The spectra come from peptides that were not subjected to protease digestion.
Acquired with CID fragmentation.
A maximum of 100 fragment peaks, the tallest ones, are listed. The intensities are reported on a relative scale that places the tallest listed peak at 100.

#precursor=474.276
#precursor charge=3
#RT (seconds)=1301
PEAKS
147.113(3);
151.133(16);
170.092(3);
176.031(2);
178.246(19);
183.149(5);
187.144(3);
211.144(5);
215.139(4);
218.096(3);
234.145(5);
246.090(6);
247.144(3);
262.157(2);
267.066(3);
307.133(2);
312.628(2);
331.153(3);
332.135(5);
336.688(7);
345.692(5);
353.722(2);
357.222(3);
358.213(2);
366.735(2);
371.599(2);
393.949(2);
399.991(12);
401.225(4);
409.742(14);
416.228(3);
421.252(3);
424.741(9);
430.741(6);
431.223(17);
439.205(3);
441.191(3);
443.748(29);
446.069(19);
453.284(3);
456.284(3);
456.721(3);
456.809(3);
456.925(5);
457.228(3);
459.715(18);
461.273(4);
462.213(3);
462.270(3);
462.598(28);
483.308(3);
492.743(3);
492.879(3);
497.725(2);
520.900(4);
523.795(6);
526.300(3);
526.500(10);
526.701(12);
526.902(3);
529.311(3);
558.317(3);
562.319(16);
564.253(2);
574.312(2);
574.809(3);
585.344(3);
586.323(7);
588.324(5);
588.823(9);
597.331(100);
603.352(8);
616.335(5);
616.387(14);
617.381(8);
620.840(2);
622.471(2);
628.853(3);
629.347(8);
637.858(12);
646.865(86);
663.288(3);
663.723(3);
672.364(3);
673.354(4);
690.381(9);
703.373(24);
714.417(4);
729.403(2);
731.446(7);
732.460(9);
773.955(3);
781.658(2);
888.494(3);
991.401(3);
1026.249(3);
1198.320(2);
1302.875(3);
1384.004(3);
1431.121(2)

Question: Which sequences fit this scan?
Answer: KVFIDKQTNLSK
Certainty: almost certain

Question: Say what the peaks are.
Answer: y1 (147.11), b2-NH3 (211.14), y2 (234.15), internal VF (247.14), y6-H2O²⁺ (336.69), y6²⁺ (345.69), b3-NH3 (358.21), y7-NH3²⁺ (401.23), y7²⁺ (409.74), b7-H2O²⁺ (421.25), y4 (461.27), y9²⁺ (523.80), y5 (562.32), b5-H2O (585.34), b5-NH3 (586.32), y10-H2O²⁺ (588.32), y10-NH3²⁺ (588.82), y10²⁺ (597.33), b5 (603.35), b11-H2O²⁺ (628.85), b11-NH3²⁺ (629.35), b11²⁺ (637.86), y11²⁺ (646.87), y6-H2O (672.36), y6-NH3 (673.35), y6 (690.38), b6-NH3 (714.42), b6 (731.45)

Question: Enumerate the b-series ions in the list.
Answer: b5, b6 and b11.